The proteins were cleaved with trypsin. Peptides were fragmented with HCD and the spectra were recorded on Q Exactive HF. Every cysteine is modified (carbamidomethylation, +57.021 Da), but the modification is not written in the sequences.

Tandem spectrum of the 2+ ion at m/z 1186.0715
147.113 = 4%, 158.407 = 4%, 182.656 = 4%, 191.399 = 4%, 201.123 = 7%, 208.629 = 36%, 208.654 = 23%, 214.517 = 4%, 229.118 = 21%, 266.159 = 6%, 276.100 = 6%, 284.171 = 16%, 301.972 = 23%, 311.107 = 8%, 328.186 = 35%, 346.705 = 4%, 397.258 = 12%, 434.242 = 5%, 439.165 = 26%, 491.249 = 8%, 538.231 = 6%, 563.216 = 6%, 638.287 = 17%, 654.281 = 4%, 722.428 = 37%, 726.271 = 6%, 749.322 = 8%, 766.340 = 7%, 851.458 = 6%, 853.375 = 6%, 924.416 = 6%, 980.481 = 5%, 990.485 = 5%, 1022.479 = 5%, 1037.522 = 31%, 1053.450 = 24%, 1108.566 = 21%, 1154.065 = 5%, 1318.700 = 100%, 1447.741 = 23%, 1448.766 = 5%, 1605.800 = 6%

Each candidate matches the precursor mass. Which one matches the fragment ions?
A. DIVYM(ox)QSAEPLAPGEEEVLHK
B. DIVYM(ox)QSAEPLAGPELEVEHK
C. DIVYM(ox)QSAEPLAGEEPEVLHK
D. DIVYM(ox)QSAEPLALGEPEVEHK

Answer: C

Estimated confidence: good, 90%
Fragment annotation: 147.113 [y1]; 201.123 [a2]; 229.118 [b2]; 266.159 [y2-H2O]; 276.100 [int M(ox)Q]; 284.171 [y2]; 311.107 [int YM(ox)]; 328.186 [b3]; 397.258 [y3]; 439.165 [int YM(ox)Q]; 491.249 [b4]; 538.231 [int VYM(ox)Q]; 638.287 [b5]; 722.428 [y6]; 749.322 [b6-NH3]; 766.340 [b6]; 851.458 [y7]; 853.375 [b7]; 924.416 [b8]; 990.485 [y18-CH4SO++]; 1022.479 [y18++]; 1037.522 [y9]; 1053.450 [b9]; 1108.566 [y10]; 1318.700 [y12]; 1447.741 [y13]; 1605.800 [y15]